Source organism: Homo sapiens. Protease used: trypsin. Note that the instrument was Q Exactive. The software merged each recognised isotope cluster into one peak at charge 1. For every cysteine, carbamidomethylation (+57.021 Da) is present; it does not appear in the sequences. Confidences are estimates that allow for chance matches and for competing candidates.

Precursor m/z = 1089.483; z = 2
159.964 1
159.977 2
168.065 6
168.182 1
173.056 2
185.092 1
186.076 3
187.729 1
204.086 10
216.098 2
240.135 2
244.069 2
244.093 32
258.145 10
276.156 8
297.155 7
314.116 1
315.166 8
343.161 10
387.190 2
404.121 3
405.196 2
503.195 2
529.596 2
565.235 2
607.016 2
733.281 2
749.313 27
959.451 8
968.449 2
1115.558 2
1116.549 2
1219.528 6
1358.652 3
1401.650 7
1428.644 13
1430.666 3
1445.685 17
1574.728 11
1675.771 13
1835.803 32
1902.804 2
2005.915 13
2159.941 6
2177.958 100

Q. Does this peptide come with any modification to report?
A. Nope.

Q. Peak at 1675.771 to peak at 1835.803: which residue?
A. The gap equals 160.032 and corresponds to cysteine (C) with carbamidomethylation, which has a residue mass of 160.031.

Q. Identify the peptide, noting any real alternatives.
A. GDAVCTESGWRPLPSCEEK
P(correct): 99%

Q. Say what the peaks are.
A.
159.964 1 unknown
159.977 2 unknown
168.065 6 unknown
168.182 1 unknown
173.056 2 b(2)
185.092 1 int(PS)
186.076 3 unknown
187.729 1 unknown
204.086 10 unknown
216.098 2 a(3)
240.135 2 unknown
244.069 2 unknown
244.093 32 b(3)
258.145 10 y(2)-H2O
276.156 8 y(2)
297.155 7 unknown
314.116 1 unknown
315.166 8 a(4)
343.161 10 b(4)
387.190 2 y(3)-H2O
404.121 3 unknown
405.196 2 y(3)
503.195 2 b(5)
529.596 2 unknown
565.235 2 unknown
607.016 2 unknown
733.281 2 b(7)
749.313 27 y(6)
959.451 8 y(8)
968.449 2 unknown
1115.558 2 y(9)
1116.549 2 unknown
1219.528 6 unknown
1358.652 3 y(11)
1401.650 7 unknown
1428.644 13 unknown
1430.666 3 unknown
1445.685 17 y(12)
1574.728 11 y(13)
1675.771 13 y(14)
1835.803 32 y(15)
1902.804 2 b(17)
2005.915 13 y(17)
2159.941 6 unknown
2177.958 100 precursor

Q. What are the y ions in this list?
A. y2, y3, y6, y8, y9, y11, y12, y13, y14, y15 and y17.

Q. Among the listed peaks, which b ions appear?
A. b2, b3, b4, b5, b7 and b17.